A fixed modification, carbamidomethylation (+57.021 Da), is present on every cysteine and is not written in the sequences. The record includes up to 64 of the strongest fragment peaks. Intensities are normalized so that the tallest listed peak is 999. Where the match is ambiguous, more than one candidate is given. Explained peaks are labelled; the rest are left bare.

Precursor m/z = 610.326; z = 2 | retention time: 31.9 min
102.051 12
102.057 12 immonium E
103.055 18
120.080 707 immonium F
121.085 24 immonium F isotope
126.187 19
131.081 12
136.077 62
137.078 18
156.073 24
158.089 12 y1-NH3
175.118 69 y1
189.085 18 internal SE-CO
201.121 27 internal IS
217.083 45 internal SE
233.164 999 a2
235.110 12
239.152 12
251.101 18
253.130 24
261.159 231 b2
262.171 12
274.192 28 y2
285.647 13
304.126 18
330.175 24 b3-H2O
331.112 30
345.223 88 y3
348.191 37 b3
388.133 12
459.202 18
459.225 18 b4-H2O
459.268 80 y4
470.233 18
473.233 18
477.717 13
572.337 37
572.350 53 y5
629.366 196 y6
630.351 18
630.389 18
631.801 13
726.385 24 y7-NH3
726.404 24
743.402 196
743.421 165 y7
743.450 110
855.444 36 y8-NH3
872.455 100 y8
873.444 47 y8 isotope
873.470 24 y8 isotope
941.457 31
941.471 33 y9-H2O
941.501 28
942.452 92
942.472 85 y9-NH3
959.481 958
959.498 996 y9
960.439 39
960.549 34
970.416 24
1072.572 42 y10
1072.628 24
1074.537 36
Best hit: FISENGLNAVR (prob. 99%)
Formula: C53H86N16O17; Explained intensity: 67%; Cleavages seen: 10 of 10; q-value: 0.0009; Order taken from the database: none

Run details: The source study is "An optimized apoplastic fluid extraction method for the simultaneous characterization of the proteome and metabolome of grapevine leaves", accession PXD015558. This sample is of Vitis vinifera origin. Conditions of this sample: material: leaf apoplastic fluid; extract: apoplastic proteins, methanol/ammonium acetate precipitated, in-gel trypsin digest. The protease used was trypsin. Spectrometer: TripleTOF 6600.